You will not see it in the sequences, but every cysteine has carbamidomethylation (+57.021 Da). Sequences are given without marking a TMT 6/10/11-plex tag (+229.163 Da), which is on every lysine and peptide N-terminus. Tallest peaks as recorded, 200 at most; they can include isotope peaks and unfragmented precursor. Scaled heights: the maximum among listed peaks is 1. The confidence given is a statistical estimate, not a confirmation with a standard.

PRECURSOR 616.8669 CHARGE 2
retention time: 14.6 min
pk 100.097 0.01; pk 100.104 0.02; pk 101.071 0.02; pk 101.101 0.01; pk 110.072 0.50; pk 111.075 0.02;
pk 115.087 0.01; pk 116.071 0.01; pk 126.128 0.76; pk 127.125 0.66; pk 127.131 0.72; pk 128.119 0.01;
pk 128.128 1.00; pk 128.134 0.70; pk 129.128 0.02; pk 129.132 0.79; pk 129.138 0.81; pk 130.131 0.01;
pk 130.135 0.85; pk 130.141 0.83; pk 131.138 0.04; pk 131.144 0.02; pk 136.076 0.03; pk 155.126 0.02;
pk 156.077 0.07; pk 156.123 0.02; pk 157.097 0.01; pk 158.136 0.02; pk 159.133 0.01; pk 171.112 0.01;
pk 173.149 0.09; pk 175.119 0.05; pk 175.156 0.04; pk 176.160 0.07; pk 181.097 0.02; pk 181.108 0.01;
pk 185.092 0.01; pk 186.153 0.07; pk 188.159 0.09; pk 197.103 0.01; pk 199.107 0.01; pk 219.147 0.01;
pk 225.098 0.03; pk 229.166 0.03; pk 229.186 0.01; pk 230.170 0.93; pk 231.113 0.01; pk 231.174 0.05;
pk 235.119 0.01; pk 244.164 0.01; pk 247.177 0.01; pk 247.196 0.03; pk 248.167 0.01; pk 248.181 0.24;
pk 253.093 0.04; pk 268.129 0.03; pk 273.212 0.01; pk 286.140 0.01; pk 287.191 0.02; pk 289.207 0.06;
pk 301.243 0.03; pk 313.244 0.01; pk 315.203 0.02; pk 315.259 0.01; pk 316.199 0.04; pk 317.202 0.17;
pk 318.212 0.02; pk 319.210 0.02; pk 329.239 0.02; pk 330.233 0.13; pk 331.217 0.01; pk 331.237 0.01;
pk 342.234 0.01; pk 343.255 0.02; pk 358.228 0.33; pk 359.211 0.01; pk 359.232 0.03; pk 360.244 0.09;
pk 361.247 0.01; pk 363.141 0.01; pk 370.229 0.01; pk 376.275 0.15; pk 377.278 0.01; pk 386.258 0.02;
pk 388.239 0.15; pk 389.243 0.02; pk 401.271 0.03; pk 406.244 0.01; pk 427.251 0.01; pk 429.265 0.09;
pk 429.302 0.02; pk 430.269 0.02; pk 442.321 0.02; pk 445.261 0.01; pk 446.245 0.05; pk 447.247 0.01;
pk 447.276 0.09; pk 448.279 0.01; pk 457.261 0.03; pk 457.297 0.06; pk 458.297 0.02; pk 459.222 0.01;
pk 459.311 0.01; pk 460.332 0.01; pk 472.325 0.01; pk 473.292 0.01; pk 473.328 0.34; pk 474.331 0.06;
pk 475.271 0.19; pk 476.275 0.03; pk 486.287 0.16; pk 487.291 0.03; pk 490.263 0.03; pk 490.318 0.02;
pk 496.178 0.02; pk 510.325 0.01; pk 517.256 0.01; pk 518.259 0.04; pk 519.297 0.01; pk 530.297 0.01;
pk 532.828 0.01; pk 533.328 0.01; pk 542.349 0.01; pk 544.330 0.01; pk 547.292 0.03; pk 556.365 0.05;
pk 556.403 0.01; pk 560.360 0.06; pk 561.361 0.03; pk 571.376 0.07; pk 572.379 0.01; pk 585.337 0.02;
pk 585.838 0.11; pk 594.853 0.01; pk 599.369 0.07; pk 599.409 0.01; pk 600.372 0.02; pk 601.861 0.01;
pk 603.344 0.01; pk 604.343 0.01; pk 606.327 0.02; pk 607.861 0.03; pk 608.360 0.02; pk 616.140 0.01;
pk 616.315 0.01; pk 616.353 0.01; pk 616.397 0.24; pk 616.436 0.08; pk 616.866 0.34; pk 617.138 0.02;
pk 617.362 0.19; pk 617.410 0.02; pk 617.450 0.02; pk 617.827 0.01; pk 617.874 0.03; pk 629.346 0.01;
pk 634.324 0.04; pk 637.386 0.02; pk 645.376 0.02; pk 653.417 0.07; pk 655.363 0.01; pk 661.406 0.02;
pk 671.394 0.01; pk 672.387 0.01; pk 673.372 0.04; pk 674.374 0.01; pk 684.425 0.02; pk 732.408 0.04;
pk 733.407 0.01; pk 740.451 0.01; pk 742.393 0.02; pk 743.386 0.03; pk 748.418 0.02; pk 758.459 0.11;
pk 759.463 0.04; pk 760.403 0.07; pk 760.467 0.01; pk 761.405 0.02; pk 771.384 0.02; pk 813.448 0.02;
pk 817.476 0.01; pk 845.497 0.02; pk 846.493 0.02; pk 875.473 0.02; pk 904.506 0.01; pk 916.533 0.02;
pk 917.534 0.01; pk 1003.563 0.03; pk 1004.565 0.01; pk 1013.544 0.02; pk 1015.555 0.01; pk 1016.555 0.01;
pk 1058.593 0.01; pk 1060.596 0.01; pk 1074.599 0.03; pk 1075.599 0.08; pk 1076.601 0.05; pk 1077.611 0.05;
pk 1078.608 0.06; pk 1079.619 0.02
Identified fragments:
m/z 376.275: y(1) +K
m/z 473.328: y(2) +P
m/z 560.360: y(3) +S
m/z 661.406: y(4) +T
m/z 758.459: y(5) +P
m/z 845.497: y(6) +S
m/z 916.533: y(7) +A
m/z 317.202: b(1) +S
m/z 388.239: b(2) +A
m/z 475.271: b(3) +S
m/z 673.372: b(5) +PT
m/z 760.403: b(6) +S
m/z 542.349: y(3)-H2O
m/z 740.451: y(5)-H2O
m/z 370.229: b(2)-H2O
m/z 457.261: b(3)-H2O
m/z 655.363: b(5)-H2O
m/z 742.393: b(6)-H2O
m/z 289.207: a(1)
m/z 360.244: a(2)
m/z 447.276: a(3)
m/z 645.376: a(5)
m/z 732.408: a(6)
m/z 607.861: prec-H2O++
m/z 616.866: prec++
m/z 268.129: int SPT-H2O
m/z 286.140: int SPT
m/z 230.170: intact tag
m/z 126.128: reporter
m/z 127.125: reporter
m/z 127.131: reporter
m/z 128.128: reporter
m/z 128.134: reporter
m/z 129.128: reporter
m/z 129.132: reporter
m/z 129.138: reporter
m/z 130.131: reporter
m/z 130.135: reporter
m/z 130.141: reporter
m/z 131.138: reporter
m/z 131.144: reporter
m/z 231.174: intact tag iso1
m/z 361.247: a(2) iso1
m/z 377.278: y(1) iso1
m/z 389.243: b(2) iso1
m/z 448.279: a(3) iso1
m/z 474.331: y(2) iso1
m/z 476.275: b(3) iso1
m/z 561.361: y(3) iso1
m/z 608.360: prec-H2O++ iso1
m/z 617.362: prec++ iso1
m/z 674.374: b(5) iso1
m/z 733.407: a(6) iso1
m/z 759.463: y(5) iso1
m/z 760.467: y(5) iso2
m/z 761.405: b(6) iso1
m/z 917.534: y(7) iso1
Suggested sequence: SASPTSPK
How sure: almost certain
Next best: none found
PTMs: only the fixed ones; Monoisotopic mass: 1231.7178 Da; Precursor error: +1.2 ppm; Intensity explained: 69%; Backbone bonds with an ion: 7 of 7; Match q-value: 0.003; Residues whose order the peaks leave open: none

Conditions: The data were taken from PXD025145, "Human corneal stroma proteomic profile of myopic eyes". Species sampled: Homo sapiens. Lenticule stroma pooled, SDT lysis, FASP trypsin digestion, TMT labelling (6 channels), high-pH reversed-phase fractionation; nano-LC C18, Q Exactive positive mode, data-dependent top-10 HCD. Proteolytic enzyme: trypsin. Data were collected with HCD fragmentation on Q Exactive.